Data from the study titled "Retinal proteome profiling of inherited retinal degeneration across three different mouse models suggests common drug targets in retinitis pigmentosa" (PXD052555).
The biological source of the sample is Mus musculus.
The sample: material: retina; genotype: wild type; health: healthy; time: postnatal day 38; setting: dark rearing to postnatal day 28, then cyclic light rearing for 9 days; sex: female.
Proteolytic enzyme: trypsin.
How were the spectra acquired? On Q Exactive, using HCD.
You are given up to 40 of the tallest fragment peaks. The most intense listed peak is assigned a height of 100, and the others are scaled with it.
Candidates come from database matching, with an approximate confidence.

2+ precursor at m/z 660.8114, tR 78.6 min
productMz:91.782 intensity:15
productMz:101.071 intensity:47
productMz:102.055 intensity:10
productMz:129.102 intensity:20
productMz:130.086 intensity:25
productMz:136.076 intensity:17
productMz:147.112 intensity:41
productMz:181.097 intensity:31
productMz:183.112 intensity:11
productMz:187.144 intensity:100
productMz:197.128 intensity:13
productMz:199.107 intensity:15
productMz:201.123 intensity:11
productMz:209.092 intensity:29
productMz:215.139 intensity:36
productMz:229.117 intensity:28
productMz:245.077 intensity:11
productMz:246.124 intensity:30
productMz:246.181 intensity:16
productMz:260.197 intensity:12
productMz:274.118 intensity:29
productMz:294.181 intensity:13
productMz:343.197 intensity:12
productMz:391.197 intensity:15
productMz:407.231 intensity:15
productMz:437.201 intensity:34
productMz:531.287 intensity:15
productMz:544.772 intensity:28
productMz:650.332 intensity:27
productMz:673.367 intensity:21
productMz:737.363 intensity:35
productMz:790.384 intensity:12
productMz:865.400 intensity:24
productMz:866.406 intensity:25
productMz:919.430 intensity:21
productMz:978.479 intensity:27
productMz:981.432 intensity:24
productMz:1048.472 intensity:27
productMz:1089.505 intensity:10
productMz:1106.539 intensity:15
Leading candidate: EPLDESGWM[Oxidation]IK - 99%
Modified residues: oxidation on M9; Elemental formula: C58H89N13O20S; Calculated mass: 1319.6068 Da; Taxon: Mus musculus; Observed mass: 1319.608 Da; Order not fixed by the main ion series: E1-L3, G7-W8
Ions assigned: 102.055 -> a1+; 129.102 -> y1-H2O+; 130.086 -> y1-NH3+; 147.112 -> y1+; 199.107 -> a2+; 209.092 -> b2-H2O+; 260.197 -> y2+; 407.231 -> y3+; 437.201 -> b4-H2O+; 650.332 -> y5+; 673.367 -> y6-CH4SO+; 737.363 -> y6+; 866.406 -> y7+; 981.432 -> y8+